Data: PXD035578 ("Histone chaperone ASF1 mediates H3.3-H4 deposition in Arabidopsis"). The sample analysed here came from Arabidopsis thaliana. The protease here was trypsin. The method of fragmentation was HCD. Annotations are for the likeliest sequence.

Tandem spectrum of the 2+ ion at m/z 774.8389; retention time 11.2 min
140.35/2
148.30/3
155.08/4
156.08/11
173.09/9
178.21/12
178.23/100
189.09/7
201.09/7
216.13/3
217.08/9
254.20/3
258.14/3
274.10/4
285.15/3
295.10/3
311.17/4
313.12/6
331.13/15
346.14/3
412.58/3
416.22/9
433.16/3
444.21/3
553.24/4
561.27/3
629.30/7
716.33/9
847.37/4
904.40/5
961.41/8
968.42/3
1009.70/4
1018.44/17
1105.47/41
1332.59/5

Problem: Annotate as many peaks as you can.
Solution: y1 = 156.08 | a2 = 189.09 | int SK = 216.13 | b2 = 217.08 | int GIS = 258.14 | b3 = 274.10 | b4-H2O = 313.12 | b4 = 331.13 | a5 = 416.22 | b5 = 444.21 | y13²⁺ = 553.24 | y7 = 629.30 | y8 = 716.33 | y9 = 847.37 | y10 = 904.40 | y11 = 961.41 | y12 = 1018.44 | y13 = 1105.47 | y16 = 1332.59

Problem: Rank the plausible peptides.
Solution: SEGGISGGGMSGGSGSKH (almost certain, 99%)

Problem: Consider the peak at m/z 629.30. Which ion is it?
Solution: At m/z 629.30 the ion is y7, which denotes the last 7 residues (GGSGSKH), charge 1+.

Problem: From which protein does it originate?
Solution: Tapetal oleosin GRP-17 (GRP17, Q9LY09), residues 402 to 419 (shared; other genes: 6).

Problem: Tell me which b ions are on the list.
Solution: b2, b3, b4 and b5.